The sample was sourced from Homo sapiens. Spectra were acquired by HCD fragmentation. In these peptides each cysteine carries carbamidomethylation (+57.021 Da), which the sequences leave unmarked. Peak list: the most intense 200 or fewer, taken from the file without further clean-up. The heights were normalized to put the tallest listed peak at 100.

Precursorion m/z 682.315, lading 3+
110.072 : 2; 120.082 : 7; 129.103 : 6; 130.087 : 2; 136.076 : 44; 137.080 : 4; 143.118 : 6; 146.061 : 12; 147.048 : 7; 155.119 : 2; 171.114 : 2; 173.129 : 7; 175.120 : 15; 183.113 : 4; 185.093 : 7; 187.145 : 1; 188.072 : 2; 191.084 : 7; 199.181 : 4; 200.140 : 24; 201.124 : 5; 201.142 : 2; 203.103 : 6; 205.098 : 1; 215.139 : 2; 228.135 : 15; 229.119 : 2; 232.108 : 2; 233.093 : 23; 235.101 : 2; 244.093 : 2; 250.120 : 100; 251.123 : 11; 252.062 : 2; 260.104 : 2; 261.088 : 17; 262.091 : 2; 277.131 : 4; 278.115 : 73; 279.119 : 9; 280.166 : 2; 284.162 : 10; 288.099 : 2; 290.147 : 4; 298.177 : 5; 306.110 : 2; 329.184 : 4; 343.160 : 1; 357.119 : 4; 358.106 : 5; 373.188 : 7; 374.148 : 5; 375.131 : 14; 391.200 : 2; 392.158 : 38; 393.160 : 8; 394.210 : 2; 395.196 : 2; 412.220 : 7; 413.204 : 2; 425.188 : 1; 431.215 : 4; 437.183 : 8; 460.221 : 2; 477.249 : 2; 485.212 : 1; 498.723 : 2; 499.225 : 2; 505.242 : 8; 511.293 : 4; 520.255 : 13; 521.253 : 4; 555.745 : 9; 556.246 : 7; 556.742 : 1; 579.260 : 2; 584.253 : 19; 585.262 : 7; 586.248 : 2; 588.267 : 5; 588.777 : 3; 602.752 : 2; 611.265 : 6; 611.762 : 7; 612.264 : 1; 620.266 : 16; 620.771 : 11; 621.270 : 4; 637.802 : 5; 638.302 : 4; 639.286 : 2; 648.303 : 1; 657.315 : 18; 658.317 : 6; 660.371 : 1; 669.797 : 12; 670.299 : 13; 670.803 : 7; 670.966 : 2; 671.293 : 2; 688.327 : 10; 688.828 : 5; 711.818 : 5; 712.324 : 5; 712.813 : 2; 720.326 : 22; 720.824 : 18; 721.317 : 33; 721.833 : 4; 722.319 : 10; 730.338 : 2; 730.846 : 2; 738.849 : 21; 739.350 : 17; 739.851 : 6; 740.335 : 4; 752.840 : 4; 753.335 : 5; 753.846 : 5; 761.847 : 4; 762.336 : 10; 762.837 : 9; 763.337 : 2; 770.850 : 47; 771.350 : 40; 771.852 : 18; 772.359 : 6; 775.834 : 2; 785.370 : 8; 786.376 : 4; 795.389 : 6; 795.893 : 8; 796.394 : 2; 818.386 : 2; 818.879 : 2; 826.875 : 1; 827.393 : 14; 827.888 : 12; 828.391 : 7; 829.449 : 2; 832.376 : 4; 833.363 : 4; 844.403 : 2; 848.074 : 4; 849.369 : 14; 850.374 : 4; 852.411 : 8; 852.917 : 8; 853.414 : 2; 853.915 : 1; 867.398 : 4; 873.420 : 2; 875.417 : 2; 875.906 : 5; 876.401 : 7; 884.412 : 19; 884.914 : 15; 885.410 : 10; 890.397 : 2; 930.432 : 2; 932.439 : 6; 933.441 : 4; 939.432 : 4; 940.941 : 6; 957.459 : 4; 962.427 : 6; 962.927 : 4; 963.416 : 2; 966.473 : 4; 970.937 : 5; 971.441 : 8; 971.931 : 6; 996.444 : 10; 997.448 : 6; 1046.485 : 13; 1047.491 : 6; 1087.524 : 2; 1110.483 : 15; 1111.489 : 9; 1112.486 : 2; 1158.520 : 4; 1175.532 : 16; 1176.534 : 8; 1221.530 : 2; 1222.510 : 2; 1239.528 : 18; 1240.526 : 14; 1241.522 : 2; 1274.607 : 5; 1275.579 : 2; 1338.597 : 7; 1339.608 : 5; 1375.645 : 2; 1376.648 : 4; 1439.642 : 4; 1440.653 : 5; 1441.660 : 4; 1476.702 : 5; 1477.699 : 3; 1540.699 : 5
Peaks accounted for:
a2: 250.12
b2: 278.12
y12²⁺: 770.85
immonium Y: 136.08
y12²⁺+i: 771.35
b3: 392.16
y5: 721.32
int NI-CO: 200.14
y11²⁺: 720.33
y12-CH4SO²⁺: 738.85
y4: 584.25
y14²⁺: 884.41
y5-CH4SO: 657.32
y11²⁺+i: 720.82
y9: 1239.53
y12²⁺+2i: 771.85
b2-NH3: 261.09
y12-CH4SO²⁺+i: 739.35
y9-CH4SO: 1175.53
y9²⁺: 620.27
y8: 1110.48
y14²⁺+i: 884.91
int NI: 228.14
y1: 175.12
y6: 849.37
b3-NH3: 375.13
y13²⁺: 827.39
y9+i: 1240.53
y8-CH4SO: 1046.49
y4-CH4SO: 520.26
y10²⁺+i: 670.30
y13²⁺+i: 827.89
y10²⁺: 669.80
a2+i: 251.12
y9²⁺+i: 620.77
y14²⁺+2i: 885.41
y12-NH3²⁺: 762.34
y5+i: 722.32
y7: 996.44
y11-CH4SO²⁺: 688.33
b2+i: 279.12
y8²⁺: 555.75
y12-NH3²⁺+i: 762.84
y8+i: 1111.49
y9-CH4SO+i: 1176.53
y14-CH4SO²⁺: 852.41
y6-CH4SO: 785.37
b4: 505.24
b3+i: 393.16
y3: 437.18
y14-CH4SO²⁺+i: 852.92
y13-CH4SO²⁺+i: 795.89
y10²⁺+2i: 670.80
y3-CH4SO: 373.19
y14-NH3²⁺+i: 876.40
y4+i: 585.26
y13²⁺+2i: 828.39
int TT-H2O: 185.09
y8²⁺+i: 556.25
int TV-CO: 173.13
y10: 1338.60
y9-H2O²⁺+i: 611.76
immonium F: 120.08
y5-CH4SO+i: 658.32
y13-CH4SO²⁺: 795.39
y9-H2O²⁺: 611.27
y12²⁺+3i: 772.36
y7+i: 997.45
y7-CH4SO: 932.44
y12-CH4SO²⁺+2i: 739.85
y8-CH4SO+i: 1047.49
int TT: 203.10
y11-CH4SO²⁺+i: 688.83
b3-H2O: 374.15
y14-NH3²⁺: 875.91
y11+i: 1440.65
y10+i: 1339.61
int TV: 201.12
y10-CH4SO²⁺: 637.80
y12: 1540.70
y12-CH4SO: 1476.70
y11-NH3²⁺+i: 712.32
y11-NH3²⁺: 711.82
y9-CH4SO²⁺: 588.27
int NIT: 329.18
y2: 290.15
y10-CH4SO²⁺+i: 638.30
y6+i: 850.37
y7-CH4SO+i: 933.44
int TV-H2O: 183.11
y11: 1439.64
y12-H2O²⁺: 761.85
y6-CH4SO+i: 786.38
y11+2i: 1441.66
int TTVE: 431.22
immonium Y+i: 137.08
y9²⁺+2i: 621.27
y12-CH4SO+i: 1477.70
int EN: 244.09
y7²⁺: 498.72
y7²⁺+i: 499.23
y9+2i: 1241.52
int IT: 215.14
y9-NH3: 1222.51
b2-NH3+i: 262.09
y13-H2O²⁺: 818.39
y11-CH4SO: 1375.65
y8+2i: 1112.49
y14-H2O²⁺: 875.42
int YNI: 391.20
y12-NH3²⁺+2i: 763.34
b2-H2O: 260.10
y13-CH4SO²⁺+2i: 796.39
a4: 477.25
int VE: 229.12
immonium H: 110.07
y14-CH4SO²⁺+2i: 853.41
int NI-CO+i: 201.14
int VEN: 343.16
y6²⁺: 425.19
int IT-CO: 187.15
y14-CH4SO²⁺+3i: 853.92
y9-H2O²⁺+2i: 612.26
Candidate peptides:
1) NYNITTVENFQHFM[Oxidation]DR (firm)
Modified residues: oxidation on M14 | Matched intensity: 82% | Protein match: Ubiquitin-like modifier-activating enzyme 5 (UBA5, Q9GZZ9) | Protein's organism: Homo sapiens | Observed mass: 2043.923 Da | Order not shown by the fragments: N1-Y2